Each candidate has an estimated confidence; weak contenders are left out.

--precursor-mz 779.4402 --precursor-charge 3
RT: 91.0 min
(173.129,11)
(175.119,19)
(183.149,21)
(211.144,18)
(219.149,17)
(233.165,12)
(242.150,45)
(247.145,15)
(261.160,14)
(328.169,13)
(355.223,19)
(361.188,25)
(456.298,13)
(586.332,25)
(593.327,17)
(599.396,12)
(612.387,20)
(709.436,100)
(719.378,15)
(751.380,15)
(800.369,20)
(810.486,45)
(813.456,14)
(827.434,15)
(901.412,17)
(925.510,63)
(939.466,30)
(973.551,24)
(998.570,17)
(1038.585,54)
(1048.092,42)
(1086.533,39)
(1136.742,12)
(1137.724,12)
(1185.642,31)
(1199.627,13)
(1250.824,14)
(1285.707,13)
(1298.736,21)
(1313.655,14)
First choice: IQVCERPLVFLLDTPGVLAPR
Match probability: 99%
Could also be: none found
Mods: none | Formula: C107H178N28O28S | Explained intensity: 60% | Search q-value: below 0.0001 | From protein: Mitochondrial ribosome-associated GTPase 1 (Mtg1, Q8R2R6) | Taxon: Mus musculus
Annotation: y1+ (175.119), y4+ (456.298), y6+ (612.387), y7+ (709.436), y7++ (355.223), y8+ (810.486), y9+ (925.510), y18++ (998.570), y19++ (1048.092), b2+ (242.150), b9+ (1038.585), b10+ (1185.642), b10++ (593.327), b11+ (1298.736), internal PL-CO (183.149), internal PL (211.144), internal FL-CO (233.165), internal FL (261.160)
Apparently also in the isolation window: VFNLFCLYGNIEK (2+, m/z 780.40): b2+ (247.145), b3+ (361.188), y8+ (939.466), y9+ (1086.533), y11+ (1313.655)

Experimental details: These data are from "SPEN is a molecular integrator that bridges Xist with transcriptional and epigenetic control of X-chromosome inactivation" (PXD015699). Source organism: Mus musculus. Sample conditions: material: nuclear extract; extract: GFP-trap immunoprecipitate. The peptides come from proteins digested with trypsin. Setup: Q Exactive HF-X, HCD.